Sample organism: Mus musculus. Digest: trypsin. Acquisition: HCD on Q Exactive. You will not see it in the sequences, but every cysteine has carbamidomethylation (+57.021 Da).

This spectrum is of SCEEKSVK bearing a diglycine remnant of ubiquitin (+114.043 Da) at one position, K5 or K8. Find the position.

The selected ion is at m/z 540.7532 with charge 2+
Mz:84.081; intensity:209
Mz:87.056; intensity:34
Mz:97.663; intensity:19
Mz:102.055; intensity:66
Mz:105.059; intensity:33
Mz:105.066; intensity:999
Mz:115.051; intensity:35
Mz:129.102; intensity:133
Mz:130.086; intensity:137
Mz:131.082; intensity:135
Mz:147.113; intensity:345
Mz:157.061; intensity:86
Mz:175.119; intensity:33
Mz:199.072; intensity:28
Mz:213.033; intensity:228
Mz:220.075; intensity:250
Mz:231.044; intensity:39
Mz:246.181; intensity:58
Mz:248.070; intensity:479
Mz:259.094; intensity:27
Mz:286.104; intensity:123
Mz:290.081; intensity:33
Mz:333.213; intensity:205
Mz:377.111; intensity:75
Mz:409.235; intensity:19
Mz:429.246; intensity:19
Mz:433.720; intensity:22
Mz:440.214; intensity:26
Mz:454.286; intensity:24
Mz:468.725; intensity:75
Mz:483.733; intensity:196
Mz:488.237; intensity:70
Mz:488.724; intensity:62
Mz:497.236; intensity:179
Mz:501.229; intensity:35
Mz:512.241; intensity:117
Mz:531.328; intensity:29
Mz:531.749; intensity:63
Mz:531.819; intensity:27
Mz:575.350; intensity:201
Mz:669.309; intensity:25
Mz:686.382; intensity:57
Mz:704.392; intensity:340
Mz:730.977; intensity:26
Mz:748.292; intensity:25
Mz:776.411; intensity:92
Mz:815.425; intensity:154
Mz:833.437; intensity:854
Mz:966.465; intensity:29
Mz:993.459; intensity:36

What is seen for y1 at 147.113, y2 at 246.181 and y3 at 333.213 fits K5 and does not fit K8. Site assignment: K5 (SCEEK[GG]SVK).

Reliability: firm
Labelled peaks:
147.113,y1
246.181,y2
333.213,y3
575.350,y4
704.392,y5
833.437,y6
993.459,y7
497.236,y7++
248.070,b2
377.111,b3
748.292,b5
129.102,y1-H2O
130.086,y1-NH3
686.382,y5-H2O
815.425,y6-H2O
488.724,y7-NH3++
220.075,a2
531.749,parent-H2O++
259.094,internal EE
290.081,internal CE
429.246,internal K[GG]SV
501.229,internal EEK[GG]
84.081,imm(K-NH3)
102.055,imm(E)